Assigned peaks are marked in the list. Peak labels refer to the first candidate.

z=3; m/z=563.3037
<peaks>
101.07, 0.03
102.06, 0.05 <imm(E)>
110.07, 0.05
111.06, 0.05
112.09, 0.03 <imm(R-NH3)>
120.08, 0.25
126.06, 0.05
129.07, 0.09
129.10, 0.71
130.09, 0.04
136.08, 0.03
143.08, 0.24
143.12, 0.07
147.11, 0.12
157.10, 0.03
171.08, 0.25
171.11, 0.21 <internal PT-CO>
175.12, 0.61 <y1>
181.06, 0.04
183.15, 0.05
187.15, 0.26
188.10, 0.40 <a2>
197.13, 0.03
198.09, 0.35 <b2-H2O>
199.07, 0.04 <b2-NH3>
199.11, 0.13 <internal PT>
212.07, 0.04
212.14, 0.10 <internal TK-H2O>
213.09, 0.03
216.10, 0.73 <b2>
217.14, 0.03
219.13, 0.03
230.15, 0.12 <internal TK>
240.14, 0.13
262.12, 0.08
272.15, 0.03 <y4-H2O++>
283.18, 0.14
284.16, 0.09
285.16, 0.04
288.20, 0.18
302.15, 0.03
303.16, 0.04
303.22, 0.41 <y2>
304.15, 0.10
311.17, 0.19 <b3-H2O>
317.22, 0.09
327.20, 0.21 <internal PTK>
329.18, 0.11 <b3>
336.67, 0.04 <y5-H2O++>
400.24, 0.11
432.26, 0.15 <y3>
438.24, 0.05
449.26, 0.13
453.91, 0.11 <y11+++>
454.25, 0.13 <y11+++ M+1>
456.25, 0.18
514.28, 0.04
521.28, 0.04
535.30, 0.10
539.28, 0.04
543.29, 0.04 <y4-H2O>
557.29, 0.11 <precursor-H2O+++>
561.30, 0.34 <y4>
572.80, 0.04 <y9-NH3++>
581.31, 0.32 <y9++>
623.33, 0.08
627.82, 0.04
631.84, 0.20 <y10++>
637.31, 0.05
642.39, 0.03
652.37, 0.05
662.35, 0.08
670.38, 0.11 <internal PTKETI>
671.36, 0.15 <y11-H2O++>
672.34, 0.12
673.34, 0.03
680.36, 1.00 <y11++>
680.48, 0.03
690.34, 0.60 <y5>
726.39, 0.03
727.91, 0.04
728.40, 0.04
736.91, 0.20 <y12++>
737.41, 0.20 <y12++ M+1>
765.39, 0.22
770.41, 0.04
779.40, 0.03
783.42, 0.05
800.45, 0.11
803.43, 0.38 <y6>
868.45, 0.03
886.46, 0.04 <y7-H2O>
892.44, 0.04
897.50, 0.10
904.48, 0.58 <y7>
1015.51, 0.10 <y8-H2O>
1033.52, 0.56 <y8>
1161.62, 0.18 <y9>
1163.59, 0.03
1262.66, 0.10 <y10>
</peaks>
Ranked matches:
1. NTLPTKETIEQ(+0.98)EKR: 99%
Molecular formula: C71H122N20O27 | Precursor error: +6.2 ppm | Share of listed intensity explained: 63% | Backbone bonds with an ion: 12 of 13 | Species: Homo sapiens

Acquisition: Taxon: Homo sapiens. Sample details: material: cell line; strain: IOSE397. Digestion was done with trypsin. For these spectra the fragmentation method was HCD.